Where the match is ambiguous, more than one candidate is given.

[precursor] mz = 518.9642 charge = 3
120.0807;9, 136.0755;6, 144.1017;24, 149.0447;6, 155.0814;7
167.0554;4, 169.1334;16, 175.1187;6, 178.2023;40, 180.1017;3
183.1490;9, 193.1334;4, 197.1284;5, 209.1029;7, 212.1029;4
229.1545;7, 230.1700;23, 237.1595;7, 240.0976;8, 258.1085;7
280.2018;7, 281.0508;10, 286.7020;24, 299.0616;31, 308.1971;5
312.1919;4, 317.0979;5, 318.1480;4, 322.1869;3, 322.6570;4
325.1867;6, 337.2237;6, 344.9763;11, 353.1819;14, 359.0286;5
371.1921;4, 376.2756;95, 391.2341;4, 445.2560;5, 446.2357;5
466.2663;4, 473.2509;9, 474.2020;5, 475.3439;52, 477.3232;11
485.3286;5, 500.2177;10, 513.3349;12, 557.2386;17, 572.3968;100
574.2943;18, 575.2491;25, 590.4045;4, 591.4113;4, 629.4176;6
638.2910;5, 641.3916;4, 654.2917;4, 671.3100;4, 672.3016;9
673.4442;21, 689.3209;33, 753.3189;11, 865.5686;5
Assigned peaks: 376.2756 y(1) | 475.3439 y(2) | 572.3968 y(3) | 286.7020 y(3)^2 | 673.4442 y(4) | 337.2237 y(4)^2 | 258.1085 b(2) | 371.1921 b(3) | 575.2491 b(5) | 672.3016 b(6) | 865.5686 y(6)-H2O | 240.0976 b(2)-H2O | 353.1819 b(3)-H2O | 500.2177 b(4)-H2O | 557.2386 b(5)-H2O | 654.2917 b(6)-H2O | 155.0814 internal-GP | 169.1334 internal-PV-CO | 197.1284 internal-PV | 308.1971 internal-PPI | 312.1919 internal-PIT | 318.1480 internal-IM(ox)G | 230.1700 cleaved tag
Peptide: EQIM(ox)GPPITPVK(tmt)
Reliability: confident, 99%
Alternatives: none in contention
Modified residues: oxidation on M4 and a TMT 6/10/11-plex tag on K12
Formula: C67[13C]4H120N15[15N]O20S
Calculated mass: 1553.8690 Da
Intensity explained: 56%
Species: Mus musculus
Measured neutral mass: 1553.871 Da
Residues whose order the peaks leave open: E1-Q2, M4-G5, P7-I8

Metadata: Material from Mus musculus was analysed. The sample: run type: fraction series; material: liver; genotype: Hlcs floxed; time: 24 h fasted; tmt mix: eGFP-injected control and iCre-injected Hlcs liver knockout; fraction: 18. Cleaved with trypsin. Fragmentation: HCD; instrument: Orbitrap Fusion Lumos.